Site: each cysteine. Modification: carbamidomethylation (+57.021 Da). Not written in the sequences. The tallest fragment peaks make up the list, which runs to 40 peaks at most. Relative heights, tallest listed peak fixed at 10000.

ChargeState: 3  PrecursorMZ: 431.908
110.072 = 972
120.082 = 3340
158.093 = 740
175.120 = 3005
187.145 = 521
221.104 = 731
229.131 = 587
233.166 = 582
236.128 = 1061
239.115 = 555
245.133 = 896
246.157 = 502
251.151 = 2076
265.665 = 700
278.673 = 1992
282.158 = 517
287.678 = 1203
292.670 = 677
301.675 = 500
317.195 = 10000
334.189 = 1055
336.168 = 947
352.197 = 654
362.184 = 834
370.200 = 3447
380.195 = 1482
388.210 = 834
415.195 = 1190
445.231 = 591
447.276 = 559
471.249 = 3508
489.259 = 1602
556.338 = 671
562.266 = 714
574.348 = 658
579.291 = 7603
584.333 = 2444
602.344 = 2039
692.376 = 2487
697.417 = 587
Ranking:
#1 HLHTLIFN[Deamidated]AAR | secure
Modifications: deamidation on N8 | Molecular formula: C59H92N18O15 | Calculated mass: 1292.6990 Da | Matched intensity: 84% | Measured neutral mass: 1292.702 Da
Assignments: 317.195 = y3, 579.291 = y5, 471.249 = b4-H2O, 370.200 = b3-H2O, 120.082 = imm. F, 175.120 = y1, 692.376 = y6, 584.333 = b5-H2O, 251.151 = b2, 602.344 = b5, 489.259 = b4, 415.195 = y4-NH3, 236.128 = b4-H2O²⁺, 334.189 = int. LHT-H2O, 110.072 = imm. H, 245.133 = b4²⁺, 388.210 = b3, 158.093 = y1-NH3, 221.104 = int. HT-H2O, 562.266 = y5-NH3, 292.670 = b5-H2O²⁺, 574.348 = a5, 352.197 = int. LHT, 229.131 = y2-NH3, 697.417 = b6-H2O, 239.115 = int. HT, 246.157 = y2, 301.675 = b5²⁺

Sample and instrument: The biological source of the sample is Homo sapiens. Digestion protease: trypsin. MS/MS fragmentation: HCD.